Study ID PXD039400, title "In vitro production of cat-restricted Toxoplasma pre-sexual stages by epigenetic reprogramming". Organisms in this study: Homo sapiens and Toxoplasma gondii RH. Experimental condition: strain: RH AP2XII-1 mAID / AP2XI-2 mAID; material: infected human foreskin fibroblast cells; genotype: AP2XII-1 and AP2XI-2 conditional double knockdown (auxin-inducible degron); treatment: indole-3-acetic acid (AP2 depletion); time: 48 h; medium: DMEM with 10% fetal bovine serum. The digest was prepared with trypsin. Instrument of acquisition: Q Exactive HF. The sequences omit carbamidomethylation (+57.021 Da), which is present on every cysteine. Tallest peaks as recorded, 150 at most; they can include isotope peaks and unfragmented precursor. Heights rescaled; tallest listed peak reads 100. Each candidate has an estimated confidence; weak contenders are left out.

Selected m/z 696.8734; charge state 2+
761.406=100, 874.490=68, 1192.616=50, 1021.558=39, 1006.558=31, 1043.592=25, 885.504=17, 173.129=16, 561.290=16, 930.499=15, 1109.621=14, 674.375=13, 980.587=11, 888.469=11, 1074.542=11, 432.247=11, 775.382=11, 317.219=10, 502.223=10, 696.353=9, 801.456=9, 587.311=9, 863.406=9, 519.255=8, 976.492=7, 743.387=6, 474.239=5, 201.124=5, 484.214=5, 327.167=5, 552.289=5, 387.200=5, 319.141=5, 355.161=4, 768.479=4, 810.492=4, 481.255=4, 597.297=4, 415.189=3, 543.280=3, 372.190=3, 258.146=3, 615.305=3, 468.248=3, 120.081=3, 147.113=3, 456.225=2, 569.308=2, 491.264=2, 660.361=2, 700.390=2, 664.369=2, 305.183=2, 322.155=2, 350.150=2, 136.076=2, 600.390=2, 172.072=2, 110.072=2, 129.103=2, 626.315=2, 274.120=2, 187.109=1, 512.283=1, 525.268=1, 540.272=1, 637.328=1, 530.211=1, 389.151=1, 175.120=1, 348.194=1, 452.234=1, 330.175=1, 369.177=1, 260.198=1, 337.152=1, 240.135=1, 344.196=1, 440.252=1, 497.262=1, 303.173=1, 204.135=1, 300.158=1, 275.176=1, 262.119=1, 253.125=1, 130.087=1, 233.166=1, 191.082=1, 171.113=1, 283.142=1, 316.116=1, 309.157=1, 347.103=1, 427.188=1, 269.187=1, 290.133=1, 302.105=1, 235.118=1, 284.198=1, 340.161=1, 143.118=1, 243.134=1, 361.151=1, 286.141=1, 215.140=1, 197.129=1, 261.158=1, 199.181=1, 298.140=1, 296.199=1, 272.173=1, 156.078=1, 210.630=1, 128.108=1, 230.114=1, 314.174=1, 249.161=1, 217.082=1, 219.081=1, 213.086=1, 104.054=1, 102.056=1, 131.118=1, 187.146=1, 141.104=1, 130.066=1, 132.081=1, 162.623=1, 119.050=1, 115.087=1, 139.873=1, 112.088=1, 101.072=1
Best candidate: SLGNFISIEDGIK, probability 0.99
Modified residues: none
Mass error: +1.9 ppm
Share of listed intensity explained: 54%
Bonds covered: 11 of 12
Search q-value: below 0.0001
Residues whose order the peaks leave open: S1-L2
Peak labels: 102.056 is imm E; 120.081 is imm F; 129.103 is y1-H2O; 130.087 is y1-NH3; 143.118 is int(LG-CO); 147.113 is y1; 171.113 is int(LG); 172.072 is int(GN); 173.129 is a2; 201.124 is b2; 215.140 is int(IE-CO); 233.166 is int(FI-CO); 240.135 is b3-H2O; 243.134 is int(IE); 258.146 is b3; 260.198 is y2; 261.158 is int(FI); 262.119 is int(NF); 286.141 is int(DGI); 317.219 is y3; 319.141 is int(GNF); 344.196 is a4; 348.194 is int(FIS); 355.161 is b4-NH3; 372.190 is b4; 432.247 is y4; 491.264 is a5; 519.255 is b5; 543.280 is y5-H2O; 561.290 is y5; 674.375 is y6; 761.406 is y7; 874.490 is y8; 1021.558 is y9; 1192.616 is y11